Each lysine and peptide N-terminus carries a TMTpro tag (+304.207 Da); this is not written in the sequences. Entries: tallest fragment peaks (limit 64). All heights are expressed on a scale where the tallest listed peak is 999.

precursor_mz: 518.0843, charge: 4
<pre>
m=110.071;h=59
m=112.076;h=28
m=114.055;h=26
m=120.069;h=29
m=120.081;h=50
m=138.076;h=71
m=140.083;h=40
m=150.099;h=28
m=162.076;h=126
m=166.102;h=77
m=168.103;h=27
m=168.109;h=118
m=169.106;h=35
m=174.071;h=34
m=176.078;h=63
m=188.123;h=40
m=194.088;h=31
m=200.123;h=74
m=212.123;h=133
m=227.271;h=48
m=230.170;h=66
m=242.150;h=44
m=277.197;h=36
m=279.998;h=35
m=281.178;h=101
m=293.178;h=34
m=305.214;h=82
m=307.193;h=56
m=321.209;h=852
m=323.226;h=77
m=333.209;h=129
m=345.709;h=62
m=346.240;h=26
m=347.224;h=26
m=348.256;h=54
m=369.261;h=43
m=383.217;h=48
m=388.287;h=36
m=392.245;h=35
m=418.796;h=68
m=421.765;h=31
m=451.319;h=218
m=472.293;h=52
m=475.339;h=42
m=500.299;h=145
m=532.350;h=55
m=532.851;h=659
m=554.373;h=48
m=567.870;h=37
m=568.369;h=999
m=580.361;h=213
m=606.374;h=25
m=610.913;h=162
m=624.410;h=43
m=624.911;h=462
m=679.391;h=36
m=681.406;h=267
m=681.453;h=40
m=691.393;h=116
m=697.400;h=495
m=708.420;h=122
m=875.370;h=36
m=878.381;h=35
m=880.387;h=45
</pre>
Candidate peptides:
1) KVLDAIIQEK | near certain
Mods: only the fixed ones
Formula: C76[13C]21H168N16[15N]6O25
Theoretical neutral mass: 2068.3078 Da
Precursor error: +0.2 ppm
Share of listed intensity explained: 43%
Bond coverage: 9 of 9
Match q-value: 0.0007
Precursor neutral mass: 2068.308 Da
Annotation: {"451.319": "y1", "580.361": "y2", "708.420": "y3", "369.261": "b1++", "418.796": "b2++", "475.339": "b3++", "532.851": "b4++", "568.369": "b5++", "624.911": "b6++", "681.453": "b7++", "691.393": "y3-NH3", "345.709": "y3-H2O++", "242.150": "internal IQ", "305.214": "intact tag"}

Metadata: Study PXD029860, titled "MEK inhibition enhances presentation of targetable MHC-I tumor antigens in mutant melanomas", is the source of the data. Organism(s): Homo sapiens. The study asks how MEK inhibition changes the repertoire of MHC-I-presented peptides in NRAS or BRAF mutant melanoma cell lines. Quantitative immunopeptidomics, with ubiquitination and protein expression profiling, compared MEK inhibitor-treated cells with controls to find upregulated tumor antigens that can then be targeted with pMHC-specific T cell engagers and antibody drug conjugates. MHC-I peptide immunoprecipitation from melanoma cell lines treated with MEK inhibitors (binimetinib or trametinib), multiplexed quantitative LC-MS/MS on Orbitrap Q Exactive HF-X or Orbitrap Exploris 480. The sample: strain: SK-MEL-28; material: melanoma cells. For digestion, trypsin was used. Spectra were recorded on Orbitrap Exploris 480 using HCD fragmentation.